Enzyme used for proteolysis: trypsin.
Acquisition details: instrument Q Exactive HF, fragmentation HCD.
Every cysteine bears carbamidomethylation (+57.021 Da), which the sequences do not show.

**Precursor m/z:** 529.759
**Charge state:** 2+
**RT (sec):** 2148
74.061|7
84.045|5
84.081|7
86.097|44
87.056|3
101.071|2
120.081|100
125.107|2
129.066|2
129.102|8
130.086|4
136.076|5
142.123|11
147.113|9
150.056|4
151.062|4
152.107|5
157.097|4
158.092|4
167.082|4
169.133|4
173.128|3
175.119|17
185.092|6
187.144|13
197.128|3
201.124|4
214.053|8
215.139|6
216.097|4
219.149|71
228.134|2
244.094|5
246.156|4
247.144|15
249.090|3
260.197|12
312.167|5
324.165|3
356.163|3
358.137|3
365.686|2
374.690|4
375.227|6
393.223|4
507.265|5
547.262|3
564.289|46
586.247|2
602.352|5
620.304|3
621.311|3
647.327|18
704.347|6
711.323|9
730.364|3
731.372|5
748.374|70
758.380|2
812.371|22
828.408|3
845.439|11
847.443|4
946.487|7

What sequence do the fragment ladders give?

Converting the precursor at m/z 529.759 (2+) to neutral mass gives 1057.503 Da.

The y series goes from the C-terminus, and its starting value is water plus a proton (19.018):
y1 175.119: +156.101 = R
y2 246.156: +71.037 = A
y3 393.223: +147.067 = F
y4 507.265: +114.042 = N
y5 564.289: +57.024 = G
y6 711.323: +147.034 = M(+15.99)
y7 812.371: +101.048 = T
The gap from the last y ion to the whole peptide (MH+) is 246.14, which corresponds to a mass that would fit F + V

Reading, N- to C-terminus: {246.14}TM[Oxidation]GNFAR (unresolved stretches are given as masses).

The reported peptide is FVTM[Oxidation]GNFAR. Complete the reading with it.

- FV: calculated 246.137, observed 246.14
Calculated mass 1057.502 Da; observed 1057.503 Da.

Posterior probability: 0.99
Labelled peaks: 120.081 imm(F), 219.149 a2, 748.374 y7-CH4SO, 564.289 y5, 812.371 y7, 647.327 y6-CH4SO, 175.119 y1, 247.144 b2, 711.323 y6, 74.061 imm(T), 507.265 y4, 201.124 int VT, 847.443 y8-CH4SO, 158.092 y1-NH3, 393.223 y3, 246.156 y2, 324.165 y6-CH4SO++, 547.262 y5-NH3, 249.090 int TM[Oxidation], 356.163 y6++, 173.128 int VT-CO, 87.056 imm(N)